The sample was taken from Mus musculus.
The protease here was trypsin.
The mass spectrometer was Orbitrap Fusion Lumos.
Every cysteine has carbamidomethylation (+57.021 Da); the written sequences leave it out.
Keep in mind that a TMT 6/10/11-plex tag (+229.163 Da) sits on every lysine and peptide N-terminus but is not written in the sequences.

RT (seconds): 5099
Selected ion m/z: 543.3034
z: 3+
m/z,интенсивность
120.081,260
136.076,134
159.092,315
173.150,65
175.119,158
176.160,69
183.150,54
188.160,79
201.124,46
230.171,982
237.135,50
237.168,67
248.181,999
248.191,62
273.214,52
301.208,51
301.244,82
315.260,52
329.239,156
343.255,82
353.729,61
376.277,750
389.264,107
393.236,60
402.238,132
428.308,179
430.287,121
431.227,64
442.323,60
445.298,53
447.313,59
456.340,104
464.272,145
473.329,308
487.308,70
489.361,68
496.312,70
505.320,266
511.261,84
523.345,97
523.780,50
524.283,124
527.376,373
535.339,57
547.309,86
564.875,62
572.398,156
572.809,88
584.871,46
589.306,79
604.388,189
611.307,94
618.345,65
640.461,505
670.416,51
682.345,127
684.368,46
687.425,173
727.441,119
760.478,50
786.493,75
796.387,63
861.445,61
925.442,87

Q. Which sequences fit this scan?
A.
1. YAM(+15.99)AWGVVEK - high

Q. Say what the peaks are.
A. 230.171 -> cleaved tag, 376.277 -> y1, 159.092 -> immonium W, 505.320 -> y2, 604.388 -> y3, 464.272 -> b2, 136.076 -> immonium Y, 682.345 -> b4, 611.307 -> b3, 925.442 -> b6, 547.309 -> b3-64, 487.308 -> y2-18, 618.345 -> b4-64, 861.445 -> b6-64, 393.236 -> b1, 760.478 -> y5

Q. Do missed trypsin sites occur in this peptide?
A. No.

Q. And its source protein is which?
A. Serine beta-lactamase-like protein LACTB, mitochondrial (Lactb, Q9EP89), residues 464 to 473.

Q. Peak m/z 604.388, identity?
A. Identity of m/z 604.388: y3 - the last 3 residues (VEK), charge 1+.